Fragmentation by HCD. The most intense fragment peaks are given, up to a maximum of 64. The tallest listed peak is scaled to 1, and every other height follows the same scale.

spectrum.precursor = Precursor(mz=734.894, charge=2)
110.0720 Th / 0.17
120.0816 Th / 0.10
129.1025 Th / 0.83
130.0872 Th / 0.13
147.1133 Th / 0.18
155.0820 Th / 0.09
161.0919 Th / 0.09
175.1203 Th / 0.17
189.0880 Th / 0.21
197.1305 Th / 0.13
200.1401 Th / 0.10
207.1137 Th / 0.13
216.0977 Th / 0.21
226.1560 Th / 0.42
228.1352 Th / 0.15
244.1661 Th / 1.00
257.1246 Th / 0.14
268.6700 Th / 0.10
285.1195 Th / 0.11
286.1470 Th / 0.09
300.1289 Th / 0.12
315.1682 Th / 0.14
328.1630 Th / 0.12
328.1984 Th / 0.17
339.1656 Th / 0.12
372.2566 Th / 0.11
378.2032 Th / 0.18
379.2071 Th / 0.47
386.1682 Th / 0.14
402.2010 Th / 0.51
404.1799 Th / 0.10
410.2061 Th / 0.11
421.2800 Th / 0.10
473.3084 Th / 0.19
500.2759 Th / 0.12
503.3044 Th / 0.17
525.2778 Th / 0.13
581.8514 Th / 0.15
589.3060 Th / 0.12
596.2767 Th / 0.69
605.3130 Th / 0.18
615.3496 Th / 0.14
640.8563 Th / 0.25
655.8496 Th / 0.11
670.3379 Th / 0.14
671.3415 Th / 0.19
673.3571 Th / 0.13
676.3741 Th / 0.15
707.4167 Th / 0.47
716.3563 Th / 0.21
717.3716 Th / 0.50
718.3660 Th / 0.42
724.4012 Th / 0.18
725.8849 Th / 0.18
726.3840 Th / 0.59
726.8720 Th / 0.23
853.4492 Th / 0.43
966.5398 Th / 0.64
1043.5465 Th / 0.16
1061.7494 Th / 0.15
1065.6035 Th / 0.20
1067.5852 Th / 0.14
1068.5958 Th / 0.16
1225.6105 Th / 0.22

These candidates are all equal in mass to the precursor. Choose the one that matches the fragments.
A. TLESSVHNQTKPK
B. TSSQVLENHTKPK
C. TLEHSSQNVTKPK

TSSQVLENHTKPK, choice B. Matched b and y ions by option: 5 for A, 12 for B and 5 for C.

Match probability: 99%
Matched peaks: 110.0720: imm(H); 129.1025: y1-18; 130.0872: y1-17; 147.1133: y1; 161.0919: a2; 189.0880: b2; 226.1560: y2-18; 244.1661: y2; 315.1682: SQV internal; 372.2566: y3; 386.1682: b4-18; 402.2010: SSQV internal; 404.1799: b4; 473.3084: y4; 640.8563: y11^2; 724.4012: y6; 725.8849: p-18^2; 726.3840: p-17^2; 853.4492: y7; 966.5398: y8; 1065.6035: y9; 1225.6105: b11